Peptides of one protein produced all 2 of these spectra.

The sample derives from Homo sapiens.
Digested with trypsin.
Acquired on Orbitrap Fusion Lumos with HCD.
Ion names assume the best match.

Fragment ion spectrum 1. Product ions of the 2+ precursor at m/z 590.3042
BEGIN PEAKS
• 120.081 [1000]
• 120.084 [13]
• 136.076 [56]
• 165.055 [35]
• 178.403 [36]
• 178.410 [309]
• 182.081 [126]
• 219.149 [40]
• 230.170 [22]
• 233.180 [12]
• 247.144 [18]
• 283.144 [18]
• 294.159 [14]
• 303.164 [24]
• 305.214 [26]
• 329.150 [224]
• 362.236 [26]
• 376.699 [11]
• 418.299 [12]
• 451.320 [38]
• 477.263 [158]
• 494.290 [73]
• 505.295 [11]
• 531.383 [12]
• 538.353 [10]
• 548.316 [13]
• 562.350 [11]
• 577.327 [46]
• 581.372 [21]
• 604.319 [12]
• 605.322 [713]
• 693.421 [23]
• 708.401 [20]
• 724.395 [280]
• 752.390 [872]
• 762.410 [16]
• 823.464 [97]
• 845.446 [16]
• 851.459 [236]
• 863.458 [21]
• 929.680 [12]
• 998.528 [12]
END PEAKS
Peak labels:
- 120.081: imm. F
- 136.076: imm. Y
- 182.081: y1
- 219.149: internal-FV-CO
- 247.144: internal-FV
- 305.214: whole tag
- 329.150: y2
- 362.236: b1
- 477.263: b2
- 577.327: a3
- 605.322: b3
- 724.395: a4
- 752.390: b4
- 823.464: a5
- 851.459: b5
- 998.528: b6
Leading candidate: [TMTpro]-GDQFVFY 99%

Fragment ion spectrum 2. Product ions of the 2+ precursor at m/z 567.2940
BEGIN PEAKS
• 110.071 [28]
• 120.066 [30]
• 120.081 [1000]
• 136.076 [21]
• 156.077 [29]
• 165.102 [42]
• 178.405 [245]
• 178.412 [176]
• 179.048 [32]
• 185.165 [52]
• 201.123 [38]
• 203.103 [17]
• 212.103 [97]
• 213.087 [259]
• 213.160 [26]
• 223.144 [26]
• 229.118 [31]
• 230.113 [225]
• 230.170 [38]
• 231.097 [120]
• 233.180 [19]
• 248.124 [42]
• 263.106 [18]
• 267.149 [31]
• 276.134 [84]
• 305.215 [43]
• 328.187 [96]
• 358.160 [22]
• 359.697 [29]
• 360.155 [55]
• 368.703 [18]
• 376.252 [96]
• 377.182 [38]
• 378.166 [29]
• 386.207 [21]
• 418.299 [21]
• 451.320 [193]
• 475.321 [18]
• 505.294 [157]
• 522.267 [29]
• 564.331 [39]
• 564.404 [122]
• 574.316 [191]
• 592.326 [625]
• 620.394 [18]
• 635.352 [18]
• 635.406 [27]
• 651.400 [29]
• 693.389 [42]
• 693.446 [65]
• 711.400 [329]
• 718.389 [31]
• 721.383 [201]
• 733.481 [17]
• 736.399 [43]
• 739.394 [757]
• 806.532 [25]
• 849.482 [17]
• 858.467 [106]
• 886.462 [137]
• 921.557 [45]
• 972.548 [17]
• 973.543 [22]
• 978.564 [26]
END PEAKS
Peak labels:
- 120.066: y1
- 120.081: imm. F
- 230.113: y2-H2O
- 231.097: y2-NH3
- 248.124: y2
- 276.134: internal-FQ
- 305.215: whole tag
- 376.252: b1
- 377.182: y3-H2O
- 378.166: y3-NH3
- 505.294: b2
- 564.331: a3
- 574.316: b3-H2O
- 592.326: b3
- 711.400: a4
- 721.383: b4-H2O
- 739.394: b4
- 858.467: a5
- 886.462: b5
Leading candidate: [TMTpro]-AESFFQT 99%

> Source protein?
Acylamino-acid-releasing enzyme (APEH, P13798).

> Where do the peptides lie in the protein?
AESFFQT (173-179), GDQFVFY (203-209).

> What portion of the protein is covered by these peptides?
They cover 2% of the protein, 14 of its 732 residues.